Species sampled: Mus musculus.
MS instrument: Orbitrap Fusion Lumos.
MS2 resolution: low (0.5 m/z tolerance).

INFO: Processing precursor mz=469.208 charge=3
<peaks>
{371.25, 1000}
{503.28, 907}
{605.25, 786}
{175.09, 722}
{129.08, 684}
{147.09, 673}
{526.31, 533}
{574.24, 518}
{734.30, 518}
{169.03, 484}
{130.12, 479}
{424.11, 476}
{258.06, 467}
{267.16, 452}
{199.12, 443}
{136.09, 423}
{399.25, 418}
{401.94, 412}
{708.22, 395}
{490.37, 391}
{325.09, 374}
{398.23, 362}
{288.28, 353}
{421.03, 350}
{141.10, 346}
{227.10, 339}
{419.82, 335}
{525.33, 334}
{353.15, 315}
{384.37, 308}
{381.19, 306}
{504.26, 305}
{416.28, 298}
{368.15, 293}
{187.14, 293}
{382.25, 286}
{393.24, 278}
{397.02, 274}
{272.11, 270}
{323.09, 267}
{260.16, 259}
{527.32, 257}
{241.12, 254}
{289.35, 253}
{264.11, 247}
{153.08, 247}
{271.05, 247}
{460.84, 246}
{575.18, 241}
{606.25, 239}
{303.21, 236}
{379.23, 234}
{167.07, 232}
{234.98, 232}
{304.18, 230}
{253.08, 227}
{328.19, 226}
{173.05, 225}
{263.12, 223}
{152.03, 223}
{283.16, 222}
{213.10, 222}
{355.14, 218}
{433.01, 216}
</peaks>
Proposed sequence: RTYS[Phospho]DEASQLR, 90%; alternatively RT[Phospho]YSDEASQLR, 10%
Localization is not certain.
Mods: phosphorylation on S4
Calculated mass: 1404.6035 Da
Protein match: Rab11 family-interacting protein 5 (Rab11fip5, Q8R361)
Position in protein: 304-314
Organism: Mus musculus
Neutral mass: 1404.602 Da
Residues the ladder does not order: R1-T2, Y3-E6, Q9-L10
Matched peaks, assuming the first:
- 175.09: y1
- 416.28: y3
- 503.28: y4
- 574.24: y5
- 258.06: b2
- 398.23: y3-H2O
- 241.12: b2-NH3
- 605.25: b5-H3PO4
- 303.21: b5-H3PO4++
- 734.30: b6-H3PO4
- 129.08: a1
- 393.24: a3
- 136.09: immonium Y
- 504.26: y4 isotope
- 575.18: y5 isotope
- 606.25: b5-H3PO4 isotope